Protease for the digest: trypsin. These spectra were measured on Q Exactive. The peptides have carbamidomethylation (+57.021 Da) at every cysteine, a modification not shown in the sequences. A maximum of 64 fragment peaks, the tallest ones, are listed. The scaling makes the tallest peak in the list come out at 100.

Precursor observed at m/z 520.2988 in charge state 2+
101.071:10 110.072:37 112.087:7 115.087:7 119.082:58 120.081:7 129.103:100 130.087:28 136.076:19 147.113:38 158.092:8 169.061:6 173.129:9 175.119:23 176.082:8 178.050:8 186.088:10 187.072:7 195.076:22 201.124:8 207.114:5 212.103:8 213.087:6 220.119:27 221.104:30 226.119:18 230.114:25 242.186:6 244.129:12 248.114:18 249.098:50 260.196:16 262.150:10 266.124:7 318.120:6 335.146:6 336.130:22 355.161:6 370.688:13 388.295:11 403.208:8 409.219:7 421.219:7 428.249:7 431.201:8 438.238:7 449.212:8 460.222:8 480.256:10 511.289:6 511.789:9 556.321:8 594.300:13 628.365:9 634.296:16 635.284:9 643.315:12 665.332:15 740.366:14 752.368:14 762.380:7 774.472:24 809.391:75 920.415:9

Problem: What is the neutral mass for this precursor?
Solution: Computed: 1038.583 Da. Method: (m/z − 1.00728) × 2.

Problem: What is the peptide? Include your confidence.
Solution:
1. QHSLADKLK [confident, 99%]

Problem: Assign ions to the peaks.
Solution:
* 101.071 = a1
* 110.072 = immonium H
* 129.103 = y1-H2O
* 130.087 = y1-NH3
* 147.113 = y1
* 242.186 = y2-H2O
* 248.114 = b2-H2O
* 249.098 = b2-NH3
* 260.196 = y2
* 266.124 = b2
* 335.146 = b3-H2O
* 336.130 = b3-NH3
* 388.295 = y3
* 409.219 = HSLA internal
* 428.249 = LADK internal
* 438.238 = b8-H2O++
* 449.212 = b4-NH3
* 511.289 = p-H2O++
* 511.789 = p-NH3++
* 634.296 = b6-H2O
* 635.284 = b6-NH3
* 762.380 = b7-H2O
* 774.472 = y7